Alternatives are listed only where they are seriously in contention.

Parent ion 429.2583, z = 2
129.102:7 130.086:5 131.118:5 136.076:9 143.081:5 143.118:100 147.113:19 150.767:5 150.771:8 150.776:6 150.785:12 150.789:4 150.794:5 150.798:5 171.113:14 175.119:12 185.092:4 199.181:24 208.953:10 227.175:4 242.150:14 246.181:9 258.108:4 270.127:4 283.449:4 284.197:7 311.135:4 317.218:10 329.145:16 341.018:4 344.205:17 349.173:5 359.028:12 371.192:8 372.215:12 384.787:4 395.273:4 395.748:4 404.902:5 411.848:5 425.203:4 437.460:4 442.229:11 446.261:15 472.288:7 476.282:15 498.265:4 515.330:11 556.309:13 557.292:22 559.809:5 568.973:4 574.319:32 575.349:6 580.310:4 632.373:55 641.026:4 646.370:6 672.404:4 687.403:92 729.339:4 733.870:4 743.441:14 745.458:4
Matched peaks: 147.113 y1, 246.181 y2, 317.218 y3, 446.261 y4, 574.319 y5, 687.403 y6, 344.205 y6++, 171.113 b2, 284.197 b3, 129.102 y1-H2O, 130.086 y1-NH3, 556.309 y5-H2O, 557.292 y5-NH3, 143.118 a2, 199.181 LL-CO internal, 227.175 LL internal, 242.150 LQ internal, 258.108 QE internal, 311.135 QEA-H2O internal, 329.145 QEA internal, 371.192 LQE internal, 442.229 LQEA internal
Peptide matches:
#1 GLLQEAVK (99%)
Modifications: none
Elemental formula: C38H68N10O12
Calculated monoisotopic mass: 856.5018 Da
Precursor mass error: +0.3 ppm
Bonds covered: 6 of 7
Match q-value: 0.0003
Taxon: Chlamydomonas reinhardtii
Precursor neutral mass: 856.502 Da
Order not fixed by the main ion series: G1-L2

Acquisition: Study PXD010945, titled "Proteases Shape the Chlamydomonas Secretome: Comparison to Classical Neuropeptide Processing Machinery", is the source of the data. The sample derives from Chlamydomonas reinhardtii. The sample: material: soluble secretome of mating gametes; extract: SDS-PAGE gel slice, tryptic digest. Digestion: trypsin. These spectra were measured on Orbitrap Fusion.